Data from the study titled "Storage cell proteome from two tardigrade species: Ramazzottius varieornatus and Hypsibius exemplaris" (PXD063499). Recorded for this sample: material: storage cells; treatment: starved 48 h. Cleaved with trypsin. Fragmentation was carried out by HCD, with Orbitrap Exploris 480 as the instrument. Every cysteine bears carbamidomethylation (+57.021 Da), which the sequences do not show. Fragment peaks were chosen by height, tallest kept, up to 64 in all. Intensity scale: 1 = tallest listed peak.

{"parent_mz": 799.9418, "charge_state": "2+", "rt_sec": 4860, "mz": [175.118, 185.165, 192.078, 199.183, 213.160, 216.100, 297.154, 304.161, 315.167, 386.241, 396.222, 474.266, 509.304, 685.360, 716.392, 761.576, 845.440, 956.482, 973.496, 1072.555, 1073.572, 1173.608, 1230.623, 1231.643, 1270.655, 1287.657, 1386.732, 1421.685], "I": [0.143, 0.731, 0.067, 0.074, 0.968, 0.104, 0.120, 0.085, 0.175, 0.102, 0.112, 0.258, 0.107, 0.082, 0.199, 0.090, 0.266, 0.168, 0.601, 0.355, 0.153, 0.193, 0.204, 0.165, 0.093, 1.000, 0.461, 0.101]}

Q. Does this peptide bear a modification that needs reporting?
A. The answer is no.

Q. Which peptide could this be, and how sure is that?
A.
1) VLVGGTVQEEIGIER [99%]

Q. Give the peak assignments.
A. 175.118 -> y1; 304.161 -> y2; 474.266 -> y4; 716.392 -> y6; 845.440 -> y7; 973.496 -> y8; 1072.555 -> y9; 1173.608 -> y10; 1230.623 -> y11; 1287.657 -> y12; 1386.732 -> y13; 213.160 -> b2; 956.482 -> y8-NH3; 685.360 -> y13-NH3++; 509.304 -> b6-H2O; 185.165 -> a2; 315.167 -> int. VGGT